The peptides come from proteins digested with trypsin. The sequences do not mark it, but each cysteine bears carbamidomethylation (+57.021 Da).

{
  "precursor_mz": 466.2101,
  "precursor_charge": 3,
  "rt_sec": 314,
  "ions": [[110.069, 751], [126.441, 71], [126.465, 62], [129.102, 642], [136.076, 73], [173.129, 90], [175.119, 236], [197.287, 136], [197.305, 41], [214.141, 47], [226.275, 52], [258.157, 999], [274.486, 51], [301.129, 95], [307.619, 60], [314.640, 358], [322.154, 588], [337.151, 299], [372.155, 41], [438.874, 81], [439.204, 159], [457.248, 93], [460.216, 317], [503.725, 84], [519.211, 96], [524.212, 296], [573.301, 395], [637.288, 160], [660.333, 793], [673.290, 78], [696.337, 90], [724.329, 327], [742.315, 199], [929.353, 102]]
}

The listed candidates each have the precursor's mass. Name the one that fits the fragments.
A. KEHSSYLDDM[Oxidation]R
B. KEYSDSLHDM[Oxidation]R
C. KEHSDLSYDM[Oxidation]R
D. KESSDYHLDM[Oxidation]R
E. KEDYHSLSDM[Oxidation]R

Answer: E (KEDYHSLSDM[Oxidation]R). Matched b and y fragment ions: 2 for A, 2 for B, 2 for C, 2 for D and 6 for E.

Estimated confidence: firm
Assigned peaks: 110.069 = Imm-H | 136.076 = Imm-Y | 175.119 = y1 | 258.157 = y2-CH4SO | 301.129 = internal YH | 322.154 = y2 | 337.151 = b5++ | 372.155 = b6-NH3++ | 460.216 = y4-CH4SO | 503.725 = y8-H2O++ | 519.211 = b4-NH3 | 524.212 = y4 | 573.301 = y5-CH4SO | 660.333 = y6-CH4SO | 673.290 = b5 | 724.329 = y6 | 742.315 = b6-H2O